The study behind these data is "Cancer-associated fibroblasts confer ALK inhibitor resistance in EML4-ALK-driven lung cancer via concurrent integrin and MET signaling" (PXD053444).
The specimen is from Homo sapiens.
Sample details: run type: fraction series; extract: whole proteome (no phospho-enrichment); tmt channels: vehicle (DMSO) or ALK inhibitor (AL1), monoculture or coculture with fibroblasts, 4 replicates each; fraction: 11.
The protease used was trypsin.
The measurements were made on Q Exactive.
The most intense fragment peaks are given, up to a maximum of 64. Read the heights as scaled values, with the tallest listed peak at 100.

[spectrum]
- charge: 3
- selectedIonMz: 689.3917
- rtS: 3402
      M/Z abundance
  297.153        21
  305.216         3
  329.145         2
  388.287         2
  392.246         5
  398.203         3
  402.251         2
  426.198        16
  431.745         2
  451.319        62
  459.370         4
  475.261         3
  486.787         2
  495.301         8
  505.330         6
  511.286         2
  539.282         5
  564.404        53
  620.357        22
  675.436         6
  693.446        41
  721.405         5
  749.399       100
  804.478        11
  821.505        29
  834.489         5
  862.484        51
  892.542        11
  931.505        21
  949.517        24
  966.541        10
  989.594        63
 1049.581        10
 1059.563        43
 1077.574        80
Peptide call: [TMTpro]-SLDEISQPAQELK[TMTpro] [high, 99%]
Modified residues: a TMTpro tag on the N-terminus and a TMTpro tag on K13 | Chemical formula: C78[13C]14H154N18[15N]4O30 | Monoisotopic mass: 2065.1552 Da | Precursor mass error: -0.9 ppm | Intensity explained: 97% | Bond coverage: 12 of 12 | Measured neutral mass: 2065.153 Da
Marked peaks: 297.153 -> internal-QPA | 305.216 -> intact tag | 329.145 -> internal-AQE | 392.246 -> b1 | 402.251 -> y4-H2O^2 | 426.198 -> internal-PAQE | 451.319 -> y1 | 486.787 -> y6-NH3^2 | 495.301 -> y6^2 | 505.330 -> b2 | 539.282 -> internal-PAQEL | 564.404 -> y2 | 620.357 -> b3 | 675.436 -> y3-H2O | 693.446 -> y3 | 721.405 -> a4 | 749.399 -> b4 | 804.478 -> y4-NH3 | 821.505 -> y4 | 834.489 -> a5 | 862.484 -> b5 | 892.542 -> y5 | 931.505 -> b6-H2O | 949.517 -> b6 | 989.594 -> y6 | 1049.581 -> a7 | 1059.563 -> b7-H2O | 1077.574 -> b7